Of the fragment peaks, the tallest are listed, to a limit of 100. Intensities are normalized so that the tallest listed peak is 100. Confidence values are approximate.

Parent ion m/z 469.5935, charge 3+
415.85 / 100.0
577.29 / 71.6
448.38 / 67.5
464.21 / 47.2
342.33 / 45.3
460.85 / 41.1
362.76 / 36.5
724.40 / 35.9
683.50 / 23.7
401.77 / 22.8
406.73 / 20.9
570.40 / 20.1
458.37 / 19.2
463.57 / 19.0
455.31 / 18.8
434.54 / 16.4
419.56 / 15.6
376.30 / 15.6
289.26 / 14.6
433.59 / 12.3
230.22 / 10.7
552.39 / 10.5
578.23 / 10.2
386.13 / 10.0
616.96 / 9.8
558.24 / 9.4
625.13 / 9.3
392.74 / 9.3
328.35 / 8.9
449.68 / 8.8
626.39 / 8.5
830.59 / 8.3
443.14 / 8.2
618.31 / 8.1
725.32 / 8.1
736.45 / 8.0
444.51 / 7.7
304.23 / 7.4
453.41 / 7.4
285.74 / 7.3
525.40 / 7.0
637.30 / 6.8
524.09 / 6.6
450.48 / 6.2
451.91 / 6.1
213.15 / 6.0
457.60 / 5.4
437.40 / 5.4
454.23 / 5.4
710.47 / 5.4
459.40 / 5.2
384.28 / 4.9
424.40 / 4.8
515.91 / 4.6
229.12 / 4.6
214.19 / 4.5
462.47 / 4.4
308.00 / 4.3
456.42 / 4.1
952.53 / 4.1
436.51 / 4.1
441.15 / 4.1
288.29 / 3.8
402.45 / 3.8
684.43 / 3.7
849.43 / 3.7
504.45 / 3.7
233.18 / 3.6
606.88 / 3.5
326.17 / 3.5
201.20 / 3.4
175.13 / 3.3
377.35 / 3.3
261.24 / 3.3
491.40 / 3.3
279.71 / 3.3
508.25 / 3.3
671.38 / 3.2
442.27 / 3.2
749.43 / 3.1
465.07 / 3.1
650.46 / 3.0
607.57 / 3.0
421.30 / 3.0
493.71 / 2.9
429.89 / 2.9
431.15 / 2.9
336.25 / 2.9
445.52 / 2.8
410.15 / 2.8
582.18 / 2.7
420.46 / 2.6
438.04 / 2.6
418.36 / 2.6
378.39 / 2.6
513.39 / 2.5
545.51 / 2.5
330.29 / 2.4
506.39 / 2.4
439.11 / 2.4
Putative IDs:
1) K[TMT6plex]PDLFLC[Carbamidomethyl]ER [fairly confident, 95%]
PTMs: a TMT 6/10/11-plex tag on K1 and carbamidomethylation on C7 | Molecular formula: C60[13C]4H104N15[15N]O17S | Error: -0.3 ppm | Measured neutral mass: 1405.759 Da | Stretches of unproven order: K1-P2
Explained peaks: 175.13 -> y1, 289.26 -> y4^2, 304.23 -> y2, 330.29 -> a1, 342.33 -> b4^2, 362.76 -> y5^2, 406.73 -> b5-H2O^2, 415.85 -> b5^2, 419.56 -> y6^2, 455.31 -> b2, 456.42 -> b2 isotope, 464.21 -> y3, 465.07 -> y3 isotope, 552.39 -> b3-H2O or b7^2, 570.40 -> b3, 577.29 -> y4, 578.23 -> y4 isotope, 616.96 -> b8^2, 683.50 -> b4, 684.43 -> b4 isotope, 724.40 -> y5, 725.32 -> y5 isotope, 830.59 -> b5, 952.53 -> y7

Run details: Sample organism: Homo sapiens. Cleavage enzyme: trypsin. How were the spectra acquired? On Orbitrap Fusion Lumos, using CID. The fragment scans are low resolution (about ±0.5 m/z).